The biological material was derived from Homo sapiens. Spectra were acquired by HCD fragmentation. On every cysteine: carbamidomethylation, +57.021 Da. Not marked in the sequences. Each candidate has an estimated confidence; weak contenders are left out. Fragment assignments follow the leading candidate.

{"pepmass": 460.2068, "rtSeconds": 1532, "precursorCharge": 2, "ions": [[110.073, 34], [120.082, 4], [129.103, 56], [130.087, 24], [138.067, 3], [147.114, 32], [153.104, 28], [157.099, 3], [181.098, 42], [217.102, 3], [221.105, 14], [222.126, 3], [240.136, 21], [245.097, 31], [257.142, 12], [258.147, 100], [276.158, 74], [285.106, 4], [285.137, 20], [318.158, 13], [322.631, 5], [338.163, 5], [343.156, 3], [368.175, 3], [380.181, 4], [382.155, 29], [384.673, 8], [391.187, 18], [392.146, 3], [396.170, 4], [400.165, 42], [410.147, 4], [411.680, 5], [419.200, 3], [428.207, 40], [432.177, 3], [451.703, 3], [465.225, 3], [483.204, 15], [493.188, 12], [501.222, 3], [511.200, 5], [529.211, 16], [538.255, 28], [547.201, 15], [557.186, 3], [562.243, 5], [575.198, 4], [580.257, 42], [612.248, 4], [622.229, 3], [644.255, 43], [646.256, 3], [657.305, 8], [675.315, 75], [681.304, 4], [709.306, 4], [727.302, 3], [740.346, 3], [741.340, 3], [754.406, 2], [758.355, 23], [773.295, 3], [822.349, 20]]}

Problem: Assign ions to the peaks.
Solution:
147.114 y1 +K
276.158 y2 +E
391.187 y3 +D
538.255 y4 +F
675.315 y5 +H
338.163 y5++
822.349 y6 +M[Oxidation]
411.680 y6++
245.097 b2 +PM[Oxidation]
382.155 b3 +H
644.255 b5 +FD
322.631 b5++
773.295 b6 +E
129.103 y1-H2O
130.087 y1-NH3
258.147 y2-H2O
657.305 y5-H2O
758.355 y6-CH4SO
181.098 b2-CH4SO
318.158 b3-CH4SO
580.257 b5-CH4SO
217.102 a2
428.207 p-CH4SO++
257.142 HF-CO internal
285.106 M[Oxidation]H internal
285.137 HF internal
392.146 FDE internal
400.165 HFD internal
529.211 HFDE internal
547.201 M[Oxidation]HFD internal
110.073 immonium H
120.082 immonium F

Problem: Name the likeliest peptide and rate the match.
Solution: PM[Oxidation]HFDEK, firm, 99%

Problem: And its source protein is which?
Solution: ERO1-like protein beta (ERO1B, Q86YB8), residues 354 to 360.

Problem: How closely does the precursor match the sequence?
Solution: The m/z should be 460.2026 in theory, so the error is +9.2 ppm.

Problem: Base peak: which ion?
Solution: At m/z 258.147: y2-H2O, corresponding to the last 2 residues (EK), charge 1+ after loss of water.